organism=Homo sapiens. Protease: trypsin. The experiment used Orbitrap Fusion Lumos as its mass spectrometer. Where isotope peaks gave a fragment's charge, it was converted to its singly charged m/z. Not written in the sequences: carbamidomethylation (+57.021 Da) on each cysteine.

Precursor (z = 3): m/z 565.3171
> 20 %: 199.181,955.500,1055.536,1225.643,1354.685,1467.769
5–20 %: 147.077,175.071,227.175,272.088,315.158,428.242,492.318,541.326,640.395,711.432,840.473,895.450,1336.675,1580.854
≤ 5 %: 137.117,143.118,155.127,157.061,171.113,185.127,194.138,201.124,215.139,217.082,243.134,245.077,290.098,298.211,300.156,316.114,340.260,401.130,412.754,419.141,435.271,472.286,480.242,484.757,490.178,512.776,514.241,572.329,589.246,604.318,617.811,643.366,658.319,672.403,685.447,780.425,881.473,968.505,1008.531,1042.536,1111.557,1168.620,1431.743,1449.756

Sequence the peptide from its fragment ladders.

The precursor is at m/z 565.3171, its charge is 3+, and its neutral mass is 1692.929 Da.

Start at 19.018 (water plus a proton) and follow the y series from the C-terminus:
y1 185.127: +166.109 = R(+10.01)
y2 298.211: +113.084 = L/I
y3 435.271: +137.060 = H
y4 572.329: +137.058 = H
y5 643.366: +71.037 = A
y6 780.425: +137.059 = H
y7 881.473: +101.048 = T
y8 968.505: +87.032 = S
y9 1055.536: +87.031 = S
y10 1168.620: +113.084 = L/I
y11 1225.643: +57.023 = G
y12 1354.685: +129.042 = E
y13 1467.769: +113.084 = L/I
y14 1580.854: +113.085 = L/I
The last y ion falls 113.08 short of MH+, which corresponds to L/I

b ions, from the N-terminus, starting at a proton (1.007):
b2 227.175: +226.168 = perhaps L/I + L/I
b3 340.260: +113.085 = L/I

Match = LLLEGISSTHAHHLR[+10.0083], mass (calc.) = 1692.930 Da. The ladders do not distinguish L from I.

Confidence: 99%
Fragment assignments: {"185.13": "y1", "298.21": "y2", "435.27": "y3", "572.33": "y4", "643.37": "y5", "780.43": "y6", "881.47": "y7", "968.51": "y8", "484.76": "y8^2+", "1055.54": "y9", "1168.62": "y10", "1225.64": "y11", "1354.69": "y12", "1467.77": "y13", "1580.85": "y14", "227.18": "b2", "340.26": "b3", "604.32": "y11-18^2+", "1336.68": "y12-18", "1449.76": "y13-18", "199.18": "a2", "143.12": "GI-28 internal", "147.08": "SS-28 internal", "157.06": "SS-18 internal", "171.11": "GI internal", "175.07": "SS internal", "201.12": "IS internal", "215.14": "LE-28 internal", "243.13": "LE internal", "300.16": "LEG internal"}